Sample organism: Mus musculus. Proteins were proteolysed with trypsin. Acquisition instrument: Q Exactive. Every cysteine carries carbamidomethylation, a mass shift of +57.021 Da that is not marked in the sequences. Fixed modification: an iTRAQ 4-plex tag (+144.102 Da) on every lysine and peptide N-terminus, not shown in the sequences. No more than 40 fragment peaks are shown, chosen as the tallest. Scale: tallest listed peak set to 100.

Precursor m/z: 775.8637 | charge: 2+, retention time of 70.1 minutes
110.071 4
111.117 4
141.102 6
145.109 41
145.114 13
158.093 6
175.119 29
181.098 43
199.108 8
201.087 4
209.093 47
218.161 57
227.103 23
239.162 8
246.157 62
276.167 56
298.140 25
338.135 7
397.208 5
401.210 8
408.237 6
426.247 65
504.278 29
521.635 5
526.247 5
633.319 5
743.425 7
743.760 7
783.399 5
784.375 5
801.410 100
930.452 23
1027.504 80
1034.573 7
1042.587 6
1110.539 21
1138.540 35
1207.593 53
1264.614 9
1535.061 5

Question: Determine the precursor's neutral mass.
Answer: 1549.713 Da [(m/z − 1.00728) × 2].

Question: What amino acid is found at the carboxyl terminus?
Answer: That is arginine (R).

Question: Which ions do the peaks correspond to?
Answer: 145.109 whole tag, 158.093 y1-NH3, 175.119 y1, 199.108 int PE-CO, 201.087 int AE, 209.093 int PE-H2O, 218.161 a1, 227.103 int PE, 246.157 b1, 276.167 y2, 298.140 int EPA, 397.208 int PAEV, 401.210 y7 2+, 426.247 b3-H3PO4, 504.278 y4, 526.247 int PAEVE, 633.319 y5, 783.399 y7-H2O, 801.410 y7, 930.452 y8, 1027.504 y9, 1110.539 y10-H3PO4, 1207.593 y11-H3PO4

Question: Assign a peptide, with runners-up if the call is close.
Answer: TPT[+79.9663]PEPAEVETR
Certainty: secure, 99%